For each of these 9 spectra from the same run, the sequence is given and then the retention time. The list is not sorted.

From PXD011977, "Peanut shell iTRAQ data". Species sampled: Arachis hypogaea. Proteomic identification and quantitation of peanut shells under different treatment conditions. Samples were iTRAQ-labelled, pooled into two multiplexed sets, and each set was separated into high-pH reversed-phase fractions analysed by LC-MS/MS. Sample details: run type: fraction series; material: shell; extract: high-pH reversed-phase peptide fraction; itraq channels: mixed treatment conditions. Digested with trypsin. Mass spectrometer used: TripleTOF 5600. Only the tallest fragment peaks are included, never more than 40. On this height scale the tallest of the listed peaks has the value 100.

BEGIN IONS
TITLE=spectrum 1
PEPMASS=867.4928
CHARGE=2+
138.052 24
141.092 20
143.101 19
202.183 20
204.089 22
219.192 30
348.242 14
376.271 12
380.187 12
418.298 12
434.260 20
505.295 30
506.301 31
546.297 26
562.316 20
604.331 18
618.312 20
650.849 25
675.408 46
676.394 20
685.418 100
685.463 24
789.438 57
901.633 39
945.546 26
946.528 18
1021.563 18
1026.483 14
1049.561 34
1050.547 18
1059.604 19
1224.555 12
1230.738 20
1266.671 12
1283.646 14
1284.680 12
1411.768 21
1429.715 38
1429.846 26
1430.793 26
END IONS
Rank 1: [+304.2054]-AEGINPYPHK[+304.2054]
Assignment confidence: fairly confident
Annotated peaks: 505.295 -> b2, 562.316 -> b3, 675.408 -> b4, 685.418 -> y3, 789.438 -> b5, 945.546 -> y5, 1021.563 -> a7, 1049.561 -> b7, 1059.604 -> y6, 1283.646 -> b9
Eluted at 8.7 min

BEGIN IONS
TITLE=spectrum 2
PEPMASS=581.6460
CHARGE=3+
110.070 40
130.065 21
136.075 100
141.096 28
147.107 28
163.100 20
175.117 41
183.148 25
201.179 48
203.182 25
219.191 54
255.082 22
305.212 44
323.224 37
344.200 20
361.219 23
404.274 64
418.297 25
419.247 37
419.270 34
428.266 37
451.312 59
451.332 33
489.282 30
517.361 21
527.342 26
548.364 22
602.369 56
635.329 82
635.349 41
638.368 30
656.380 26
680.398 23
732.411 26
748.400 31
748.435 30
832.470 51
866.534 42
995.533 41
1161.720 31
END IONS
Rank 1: [+304.2054]-NSELYTELQSVR
Assignment confidence: confident
Annotated peaks: 136.075 -> imm(Y), 175.117 -> y1, 305.212 -> intact tag, 361.219 -> y3, 419.247 -> b1, 489.282 -> y4, 602.369 -> y5, 635.329 -> b3, 748.400 -> b4, 995.533 -> y8
Eluted at 29.6 min

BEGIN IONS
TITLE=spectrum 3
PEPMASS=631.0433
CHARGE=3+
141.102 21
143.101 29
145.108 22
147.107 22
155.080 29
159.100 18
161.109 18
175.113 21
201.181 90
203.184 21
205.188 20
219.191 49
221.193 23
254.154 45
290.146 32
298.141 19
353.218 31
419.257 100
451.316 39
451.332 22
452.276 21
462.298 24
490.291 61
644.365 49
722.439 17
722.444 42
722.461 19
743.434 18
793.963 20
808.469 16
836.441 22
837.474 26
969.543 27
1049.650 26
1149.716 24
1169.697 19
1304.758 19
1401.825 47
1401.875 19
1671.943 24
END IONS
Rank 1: [+304.2054]-NAPGVVVIDDRK[+304.2054]
Assignment confidence: confident
Annotated peaks: 353.218 -> y3-NH3^2+, 419.257 -> b1, 451.316 -> y1, 462.298 -> a2, 490.291 -> b2, 644.365 -> b4, 722.444 -> y3, 743.434 -> b5, 837.474 -> y4, 1169.697 -> b9, 1304.758 -> y9, 1401.825 -> y10
Eluted at 10.0 min

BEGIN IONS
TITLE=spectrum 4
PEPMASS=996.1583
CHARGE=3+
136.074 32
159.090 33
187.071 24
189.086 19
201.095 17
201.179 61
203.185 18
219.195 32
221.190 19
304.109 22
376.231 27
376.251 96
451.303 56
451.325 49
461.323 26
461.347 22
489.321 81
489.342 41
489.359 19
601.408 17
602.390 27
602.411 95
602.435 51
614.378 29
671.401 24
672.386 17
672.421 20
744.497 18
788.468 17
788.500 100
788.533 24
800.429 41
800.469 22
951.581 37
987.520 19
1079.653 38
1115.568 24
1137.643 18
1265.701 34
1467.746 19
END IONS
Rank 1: [+304.2054]-ALLWYQGESDTSSEEDAEGYK[+304.2054]
Assignment confidence: confident
Annotated peaks: 136.074 -> imm(Y), 159.090 -> imm(W), 187.071 -> int. GE, 189.086 -> int. TS, 376.251 -> b1, 451.325 -> y1, 461.347 -> a2, 489.342 -> b2, 602.411 -> b3, 614.378 -> y2, 671.401 -> y3, 788.500 -> b4, 1115.568 -> y7, 1265.701 -> b8, 1467.746 -> b10
Eluted at 35.0 min

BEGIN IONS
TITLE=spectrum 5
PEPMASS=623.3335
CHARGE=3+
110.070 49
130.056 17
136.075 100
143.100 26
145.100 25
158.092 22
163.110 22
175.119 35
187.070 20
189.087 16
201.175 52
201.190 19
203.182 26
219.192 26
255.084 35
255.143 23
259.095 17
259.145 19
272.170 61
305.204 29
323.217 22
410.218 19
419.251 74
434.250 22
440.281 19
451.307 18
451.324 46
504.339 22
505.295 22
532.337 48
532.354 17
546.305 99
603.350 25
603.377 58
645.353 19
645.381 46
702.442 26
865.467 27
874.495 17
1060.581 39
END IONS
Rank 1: [+304.2054]-NLAVDGEGYVGAAATR
Assignment confidence: confident
Annotated peaks: 136.075 -> imm(Y), 158.092 -> y1-NH3, 175.119 -> y1, 187.070 -> int. GE, 259.145 -> y2-NH3, 419.251 -> b1, 504.339 -> a2, 532.337 -> b2, 546.305 -> y6, 603.377 -> b3, 702.442 -> b4, 865.467 -> y9, 874.495 -> b6
Eluted at 20.8 min

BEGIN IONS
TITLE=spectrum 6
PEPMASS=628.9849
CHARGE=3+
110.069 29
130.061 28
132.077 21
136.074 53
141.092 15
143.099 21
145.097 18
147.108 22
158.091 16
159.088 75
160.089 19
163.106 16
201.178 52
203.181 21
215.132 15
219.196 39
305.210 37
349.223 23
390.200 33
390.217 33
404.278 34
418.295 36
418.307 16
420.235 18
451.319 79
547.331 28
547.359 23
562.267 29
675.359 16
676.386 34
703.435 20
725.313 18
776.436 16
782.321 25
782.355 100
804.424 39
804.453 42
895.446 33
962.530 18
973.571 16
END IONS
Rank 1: [+304.2054]-LEEQWLGYGDSQR
Assignment confidence: confident
Annotated peaks: 136.074 -> imm(Y), 158.091 -> y1-NH3, 390.217 -> y3, 418.295 -> b1, 547.331 -> b2, 562.267 -> y5, 676.386 -> b3, 725.313 -> y6, 782.355 -> y7, 804.453 -> b4, 895.446 -> y8
Eluted at 33.7 min

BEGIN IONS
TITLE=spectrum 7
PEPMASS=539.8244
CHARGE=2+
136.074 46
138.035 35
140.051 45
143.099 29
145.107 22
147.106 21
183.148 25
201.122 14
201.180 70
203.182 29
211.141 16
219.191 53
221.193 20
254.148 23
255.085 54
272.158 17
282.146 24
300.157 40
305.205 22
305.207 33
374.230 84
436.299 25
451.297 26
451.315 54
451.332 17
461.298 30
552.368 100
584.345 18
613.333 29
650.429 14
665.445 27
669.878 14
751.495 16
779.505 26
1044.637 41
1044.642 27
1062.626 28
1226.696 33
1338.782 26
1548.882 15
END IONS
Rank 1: [+42.0106]-GSLNITK[+304.2054]
Assignment confidence: confident
Annotated peaks: 272.158 -> a3, 282.146 -> b3-H2O, 300.157 -> b3, 451.315 -> y1, 552.368 -> y2, 665.445 -> y3, 779.505 -> y4
Eluted at 15.5 min

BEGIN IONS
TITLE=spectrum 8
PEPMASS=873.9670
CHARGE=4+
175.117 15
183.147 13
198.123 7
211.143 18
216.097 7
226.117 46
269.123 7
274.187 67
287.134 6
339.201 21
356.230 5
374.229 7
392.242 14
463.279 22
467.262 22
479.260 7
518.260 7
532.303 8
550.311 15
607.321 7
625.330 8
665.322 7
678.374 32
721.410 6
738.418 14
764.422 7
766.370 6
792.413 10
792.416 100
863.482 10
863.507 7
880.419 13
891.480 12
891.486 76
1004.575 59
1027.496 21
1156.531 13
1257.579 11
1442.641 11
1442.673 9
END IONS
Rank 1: [+304.2054]-SASQNVIPQLQSALPLVGQTEFNTFEDVR
Assignment confidence: confident
Annotated peaks: 175.117 -> y1, 198.123 -> int. PQ-CO, 211.143 -> int. IP, 216.097 -> int. SQ, 226.117 -> int. PQ, 269.123 -> int. ASQ-H2O, 274.187 -> y2, 287.134 -> int. ASQ, 339.201 -> int. IPQ, 392.242 -> b1, 463.279 -> b2, 467.262 -> int. PQLQ, 518.260 -> y4, 532.303 -> b3-H2O, 550.311 -> b3, 625.330 -> int. PQLQSA, 665.322 -> y5, 678.374 -> b4, 764.422 -> a5, 766.370 -> y6, 792.416 -> b5, 880.419 -> y7, 891.486 -> b6, 1004.575 -> b7, 1027.496 -> y8, 1156.531 -> y9, 1257.579 -> y10, 1442.641 -> y12
Eluted at 55.3 min

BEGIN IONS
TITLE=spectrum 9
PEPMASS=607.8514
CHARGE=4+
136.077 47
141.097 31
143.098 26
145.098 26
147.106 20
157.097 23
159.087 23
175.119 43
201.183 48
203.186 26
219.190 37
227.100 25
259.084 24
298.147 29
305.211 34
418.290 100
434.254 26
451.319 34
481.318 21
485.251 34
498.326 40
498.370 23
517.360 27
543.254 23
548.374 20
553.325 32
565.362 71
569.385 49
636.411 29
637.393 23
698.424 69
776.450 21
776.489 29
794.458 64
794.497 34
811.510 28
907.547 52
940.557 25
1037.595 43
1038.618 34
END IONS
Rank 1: [+304.2054]-LFATGIPSSAAAPEIEAPLLR
Assignment confidence: confident
Annotated peaks: 175.119 -> y1, 227.100 -> int. PE, 305.211 -> intact tag, 418.290 -> b1, 481.318 -> y4-NH3, 565.362 -> b2, 569.385 -> y5, 636.411 -> b3, 698.424 -> y6, 776.450 -> b5-H2O, 794.458 -> b5, 811.510 -> y7, 907.547 -> b6, 940.557 -> y8, 1037.595 -> y9
Eluted at 52.4 min